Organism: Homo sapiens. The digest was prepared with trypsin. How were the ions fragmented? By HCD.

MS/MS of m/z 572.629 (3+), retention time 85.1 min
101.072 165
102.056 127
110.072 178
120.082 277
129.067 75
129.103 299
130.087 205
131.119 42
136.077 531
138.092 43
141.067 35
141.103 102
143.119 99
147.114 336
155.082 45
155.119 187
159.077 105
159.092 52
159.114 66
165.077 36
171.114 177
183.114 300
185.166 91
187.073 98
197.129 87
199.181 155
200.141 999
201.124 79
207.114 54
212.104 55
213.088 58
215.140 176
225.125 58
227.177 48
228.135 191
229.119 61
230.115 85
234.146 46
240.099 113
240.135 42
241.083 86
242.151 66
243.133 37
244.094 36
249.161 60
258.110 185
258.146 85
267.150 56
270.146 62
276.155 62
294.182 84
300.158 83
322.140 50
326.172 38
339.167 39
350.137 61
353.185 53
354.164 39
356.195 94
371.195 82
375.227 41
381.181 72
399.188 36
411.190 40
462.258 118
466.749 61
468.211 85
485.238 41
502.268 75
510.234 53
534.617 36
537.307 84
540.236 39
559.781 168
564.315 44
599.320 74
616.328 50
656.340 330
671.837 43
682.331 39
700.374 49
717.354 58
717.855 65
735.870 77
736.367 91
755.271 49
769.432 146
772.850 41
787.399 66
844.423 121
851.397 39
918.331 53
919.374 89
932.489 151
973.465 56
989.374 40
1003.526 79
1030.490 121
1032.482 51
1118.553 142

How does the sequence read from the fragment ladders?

Neutral mass 1714.865 Da (precursor m/z 572.629, 3+).

y series (read from the C-terminus; start 19.018, water plus a proton):
y1 147.114: +128.096 = K
y2 276.155: +129.041 = E
y3 375.227: +99.072 = V
y4 462.258: +87.031 = S
y5 599.320: +137.062 = H
y6 656.340: +57.020 = G
y7 769.432: +113.092 = L/I
y8 932.489: +163.057 = Y
y9 1003.526: +71.037 = A
y10 1118.553: +115.027 = a gap consistent with D
Gap from the last y ion to MH+: 597.32 = residues not identified by this step

b series, read from the N-terminus, starting from a proton (1.007):
b2 228.135: +227.128 = possibly A + R, or L/I + N, or Q + V (order not shown)
b3 356.195: +128.060 = Q
b4 485.238: +129.043 = E

The complement of y 1118.553 lies 113.09 from b 485.238: L/I

Combined: (227.128 Da)QEL(115.027 Da)AYLGHSVEK. These steps give only the mass of each gap. L stands for leucine or isoleucine, which have the same mass.

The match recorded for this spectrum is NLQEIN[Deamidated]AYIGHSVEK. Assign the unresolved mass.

227.128 = NL (calculated 227.127)
115.027 = N[Deamidated] (calculated 115.027)
Total: 1714.853 Da calculated, 1714.865 Da from the precursor.

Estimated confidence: 0.99
Assigned peaks: 200.141 a2, 136.077 imm. Y, 147.114 y1, 656.340 y6, 129.103 y1-H2O, 130.087 y1-NH3, 228.135 b2, 258.110 QE internal, 110.072 imm. H, 171.114 IG internal, 215.140 EI-CO internal, 559.781 y10 2+, 101.072 imm. Q, 932.489 y8, 769.432 y7, 1118.553 y10, 102.056 imm. E, 462.258 y4, 240.099 QE-H2O internal, 159.077 N[Deamidated]A-CO internal, 143.119 IG-CO internal, 187.073 N[Deamidated]A internal, 356.195 b3, 736.367 y13-NH3 2+, 468.211 b4-NH3, 258.146 y2-H2O, 230.115 QE-CO internal, 300.158 IN[Deamidated]A internal, 371.195 LQE internal, 1003.526 y9, 201.124 IN[Deamidated]-CO internal, 735.870 y13-H2O 2+, 502.268 y9 2+, 599.320 y5, 242.151 LQ internal, 276.155 y2, 466.749 y8 2+, 350.137 N[Deamidated]AY internal, 229.119 IN[Deamidated] internal, 225.125 EI-H2O internal, 353.185 LQE-H2O internal, 616.328 y11 2+, 671.837 y12-H2O 2+, 485.238 b4, 375.227 y3, 339.167 b3-NH3, 243.133 EI internal, 534.617 y14 3+